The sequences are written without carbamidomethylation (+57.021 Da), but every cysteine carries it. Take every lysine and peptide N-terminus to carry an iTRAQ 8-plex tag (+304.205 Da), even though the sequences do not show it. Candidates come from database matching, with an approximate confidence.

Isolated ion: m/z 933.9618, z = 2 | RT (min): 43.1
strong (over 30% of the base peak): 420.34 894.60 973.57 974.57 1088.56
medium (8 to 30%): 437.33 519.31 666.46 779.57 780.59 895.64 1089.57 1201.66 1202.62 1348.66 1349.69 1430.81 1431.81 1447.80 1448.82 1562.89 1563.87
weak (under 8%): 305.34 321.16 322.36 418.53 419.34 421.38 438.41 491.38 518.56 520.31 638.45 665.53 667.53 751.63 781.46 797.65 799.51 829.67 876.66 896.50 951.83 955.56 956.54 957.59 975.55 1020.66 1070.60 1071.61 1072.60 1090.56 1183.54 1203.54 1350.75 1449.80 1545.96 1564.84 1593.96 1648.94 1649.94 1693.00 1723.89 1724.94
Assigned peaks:
419.34 → y3-H2O
420.34 → b1
421.38 → b1 M+1
437.33 → y3
438.41 → y3 M+1
491.38 → a2
519.31 → b2
520.31 → b2 M+1
638.45 → a3
666.46 → y5 or b3
751.63 → a4
779.57 → b4
780.59 → b4 M+1
876.66 → b5-H2O
894.60 → b5
895.64 → b5 M+1
955.56 → y8-H2O
973.57 → y8
974.57 → y8 M+1
1020.66 → b7-H2O
1070.60 → y9-H2O
1071.61 → y9-NH3
1072.60 → y9-NH3 M+1
1088.56 → y9
1089.57 → y9 M+1
1201.66 → y10 or b8
1348.66 → y11
1349.69 → y11 M+1
1430.81 → b10
1431.81 → b10 M+1
1447.80 → y12
1448.82 → y12 M+1
1693.00 → b12
Sequence: DVFLN(deam)GSYNDYVR [firm]
Chemical formula: C77[13C]7H123N20[15N]O27; Monoisotopic mass: 1865.9102 Da; Backbone bonds with an ion: 6 of 12; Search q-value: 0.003; Neutral mass: 1865.909 Da; Order not fixed by the main ion series: F3-L4, G6-D10, Y11-V12

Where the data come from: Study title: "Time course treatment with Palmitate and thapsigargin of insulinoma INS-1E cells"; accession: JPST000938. The sample was sourced from Rattus rattus. Experimental condition: material: INS-1E insulinoma cells; strain: INS-1E. Peptides were generated by digestion with trypsin. The fragmentation method was CID, and the measurements were made on LTQ Orbitrap Velos. Low-resolution MS/MS; allow 0.5 m/z on fragment masses.